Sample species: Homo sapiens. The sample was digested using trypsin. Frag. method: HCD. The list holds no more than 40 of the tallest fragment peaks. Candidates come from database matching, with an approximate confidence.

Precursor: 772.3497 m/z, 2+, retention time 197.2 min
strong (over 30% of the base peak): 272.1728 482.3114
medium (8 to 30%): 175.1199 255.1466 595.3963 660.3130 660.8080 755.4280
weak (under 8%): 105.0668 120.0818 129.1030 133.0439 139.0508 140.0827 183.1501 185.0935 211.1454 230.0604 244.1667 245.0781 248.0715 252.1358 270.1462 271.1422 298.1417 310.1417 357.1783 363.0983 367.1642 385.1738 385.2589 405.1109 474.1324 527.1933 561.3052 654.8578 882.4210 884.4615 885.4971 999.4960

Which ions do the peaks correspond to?
y4 = 482.3114, y2 = 272.1728, y1 = 175.1199, y2-17 = 255.1466, y5 = 595.3963, y6 = 755.4280, y8 = 999.4960, b4 = 385.1738, b3 = 298.1417, y3 = 385.2589, int. IP-28 = 183.1501, int. SC(+57.02)D = 363.0983, int. IP = 211.1454, b5-18 = 527.1933, immonium C(cam) = 133.0439, int. SC(+57.02)-18 = 230.0604, int. C(+57.02)DE = 405.1109, b4-18 = 367.1642, int. SC(+57.02) = 248.0715, a4 = 357.1783, int. DE = 245.0781, a3 = 270.1462

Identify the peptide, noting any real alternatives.
(-17.03)-QSVSC(+57.02)DEC(+57.02)IPLPR [99%]

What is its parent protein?
Serine/threonine-protein phosphatase 2A activator (PTPA, Q15257), residues 87 to 99.

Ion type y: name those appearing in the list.
y1, y2, y3, y4, y5, y6 and y8.

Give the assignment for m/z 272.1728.
mz=272.1728; ion=y2; description=the last 2 residues (PR), charge 1+